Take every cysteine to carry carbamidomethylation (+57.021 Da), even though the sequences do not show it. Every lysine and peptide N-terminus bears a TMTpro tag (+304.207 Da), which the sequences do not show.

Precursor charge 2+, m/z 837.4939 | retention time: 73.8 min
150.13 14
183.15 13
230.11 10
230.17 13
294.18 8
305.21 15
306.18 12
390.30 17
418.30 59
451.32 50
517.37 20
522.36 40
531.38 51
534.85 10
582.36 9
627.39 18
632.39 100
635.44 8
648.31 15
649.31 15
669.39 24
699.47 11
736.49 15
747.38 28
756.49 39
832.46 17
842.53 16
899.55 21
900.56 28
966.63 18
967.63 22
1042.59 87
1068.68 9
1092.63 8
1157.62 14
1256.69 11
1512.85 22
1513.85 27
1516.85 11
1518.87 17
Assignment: LVDPLYSMK - very strong, 99%
Modifications: only the fixed ones | Elemental formula: C65[13C]14H130N12[15N]4O20S | Monoisotopic mass: 1672.9719 Da | Precursor mass error: +0.8 ppm | Bonds covered: 7 of 8 | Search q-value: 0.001 | Species: Mus musculus | Observed mass: 1672.973 Da | Order taken from the database: P4-L5
Explained peaks:
150.13 14 unassigned
183.15 13 unassigned
230.11 10 unassigned
230.17 13 unassigned
294.18 8 unassigned
305.21 15 whole tag
306.18 12 unassigned
390.30 17 a1
418.30 59 b1
451.32 50 y1
517.37 20 b2
522.36 40 unassigned
531.38 51 unassigned
534.85 10 unassigned
582.36 9 y2
627.39 18 unassigned
632.39 100 b3
635.44 8 unassigned
648.31 15 unassigned
649.31 15 unassigned
669.39 24 y3
699.47 11 unassigned
736.49 15 unassigned
747.38 28 unassigned
756.49 39 unassigned
832.46 17 y4
842.53 16 b5
899.55 21 unassigned
900.56 28 unassigned
966.63 18 unassigned
967.63 22 unassigned
1042.59 87 y6
1068.68 9 unassigned
1092.63 8 b7
1157.62 14 y7
1256.69 11 y8
1512.85 22 unassigned
1513.85 27 unassigned
1516.85 11 unassigned
1518.87 17 unassigned

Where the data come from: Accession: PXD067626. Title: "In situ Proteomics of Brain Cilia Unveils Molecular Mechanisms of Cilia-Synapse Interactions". The origin of the sample is Mus musculus. Sample conditions: extract: streptavidin-enriched biotinylated proteins; fraction: fraction 8. Protease used: trypsin. Tandem mass spectra were obtained by HCD.